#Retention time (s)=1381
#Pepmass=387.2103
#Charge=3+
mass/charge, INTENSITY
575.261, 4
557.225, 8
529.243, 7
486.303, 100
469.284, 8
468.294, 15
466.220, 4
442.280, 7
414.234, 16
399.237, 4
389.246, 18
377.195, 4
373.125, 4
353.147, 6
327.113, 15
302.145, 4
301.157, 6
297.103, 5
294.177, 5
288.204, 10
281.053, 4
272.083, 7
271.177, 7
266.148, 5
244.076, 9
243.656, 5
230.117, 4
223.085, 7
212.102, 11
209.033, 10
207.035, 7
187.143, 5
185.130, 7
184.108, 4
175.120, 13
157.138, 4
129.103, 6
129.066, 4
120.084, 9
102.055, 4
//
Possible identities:
1) LAETC(cam)VPTLR (secure, 99%)
Mods: carbamidomethylation on C5 | Theoretical neutral mass: 1158.6067 Da | Mass error: +2.0 ppm | Matched intensity: 49% | Protein match: Uromodulin (UMOD, A0A5F9CJT7) | Location: 254-263 | Organism: Oryctolagus cuniculus | Order taken from the database: L1-A2, E3-V6
Assigned peaks:
- imm(E), 102.055
- y1, 175.120
- b2, 185.130
- y4++, 243.656
- y2-NH3, 271.177
- y2, 288.204
- y3, 389.246
- y4-H2O, 468.294
- y4-NH3, 469.284
- y4, 486.303

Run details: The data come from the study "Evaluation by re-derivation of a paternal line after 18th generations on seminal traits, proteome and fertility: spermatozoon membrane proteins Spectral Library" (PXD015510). Sampled organism(s): Oryctolagus cuniculus cuniculus. The study asks whether 18 generations of selection for daily growth in a paternal rabbit line changed seminal traits, seminal plasma and sperm proteome, and fertility, comparing two groups re-derived from vitrified embryos. This dataset is the spectral library for spermatozoon membrane proteins, built from a pool of all membrane samples. Recorded for this sample: strain: paternal line R; material: spermatozoa. Protein digestion was performed with trypsin. Recorded on TripleTOF 5600.